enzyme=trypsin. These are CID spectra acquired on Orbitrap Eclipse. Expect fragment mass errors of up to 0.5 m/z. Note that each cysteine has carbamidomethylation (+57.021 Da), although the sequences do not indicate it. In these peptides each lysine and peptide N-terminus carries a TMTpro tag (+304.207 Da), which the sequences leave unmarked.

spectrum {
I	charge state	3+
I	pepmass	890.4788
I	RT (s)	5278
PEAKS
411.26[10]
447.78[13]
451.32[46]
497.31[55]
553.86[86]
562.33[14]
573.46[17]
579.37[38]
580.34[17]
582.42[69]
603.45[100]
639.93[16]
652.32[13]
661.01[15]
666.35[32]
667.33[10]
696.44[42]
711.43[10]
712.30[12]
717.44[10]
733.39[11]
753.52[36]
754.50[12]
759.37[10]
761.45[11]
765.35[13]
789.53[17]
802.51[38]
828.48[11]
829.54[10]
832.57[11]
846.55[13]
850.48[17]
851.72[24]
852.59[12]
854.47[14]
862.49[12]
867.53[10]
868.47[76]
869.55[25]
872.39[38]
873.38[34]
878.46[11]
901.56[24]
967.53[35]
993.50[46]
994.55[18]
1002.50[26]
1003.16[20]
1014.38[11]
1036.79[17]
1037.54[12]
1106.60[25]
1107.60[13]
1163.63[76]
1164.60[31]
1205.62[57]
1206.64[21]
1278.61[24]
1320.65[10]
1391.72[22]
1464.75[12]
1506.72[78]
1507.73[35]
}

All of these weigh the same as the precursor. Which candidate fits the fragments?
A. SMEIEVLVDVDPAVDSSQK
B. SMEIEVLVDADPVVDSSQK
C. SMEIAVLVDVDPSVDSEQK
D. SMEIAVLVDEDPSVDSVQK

Best fit: B

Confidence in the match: near certain, 99%
Fragment assignments:
451.32 → y1
562.33 → y2-NH3
579.37 → y2
580.34 → y2 isotope
582.42 → y8++
603.45 → b8++
639.93 → y9++
652.32 → b3
661.01 → b9++
666.35 → y3
667.33 → y3 isotope
696.44 → b10++
753.52 → y4
754.50 → y4 isotope
765.35 → b4
802.51 → b12++
850.48 → y5-H2O
868.47 → y5
869.55 → y5 isotope
901.56 → b14++
967.53 → y6
993.50 → b6
994.55 → b6 isotope
1002.50 → b16++
1106.60 → b7
1107.60 → b7 isotope
1163.63 → y8
1164.60 → y8 isotope
1205.62 → b8
1206.64 → b8 isotope
1278.61 → y9
1320.65 → b9
1391.72 → b10
1464.75 → y11
1506.72 → b11
1507.73 → b11 isotope